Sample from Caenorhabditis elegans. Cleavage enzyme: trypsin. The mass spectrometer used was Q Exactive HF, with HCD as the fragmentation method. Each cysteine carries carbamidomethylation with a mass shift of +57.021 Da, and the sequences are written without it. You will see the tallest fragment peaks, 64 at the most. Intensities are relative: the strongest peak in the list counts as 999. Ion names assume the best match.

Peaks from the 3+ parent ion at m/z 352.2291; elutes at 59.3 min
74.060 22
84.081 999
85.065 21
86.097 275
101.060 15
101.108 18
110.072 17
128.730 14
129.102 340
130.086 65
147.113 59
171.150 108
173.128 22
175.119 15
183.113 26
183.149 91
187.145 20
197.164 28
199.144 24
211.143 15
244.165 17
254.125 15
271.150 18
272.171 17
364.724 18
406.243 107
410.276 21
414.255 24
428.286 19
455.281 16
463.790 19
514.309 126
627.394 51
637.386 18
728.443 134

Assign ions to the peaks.
147.113 y1; 74.060 y1^2; 244.165 y2; 514.309 y4; 627.394 y5; 728.443 y6; 364.724 y6^2; 414.255 y7^2; 463.790 y8^2; 428.286 b4; 129.102 y1-H2O; 130.086 y1-NH3; 455.281 y8-NH3^2; 211.143 b2-NH3; 410.276 b4-H2O; 101.108 a1; 84.081 immonium K-NH3; 86.097 immonium L/I

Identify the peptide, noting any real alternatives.
KVVTLNRPK [99%]

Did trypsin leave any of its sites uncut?
1 (after K1).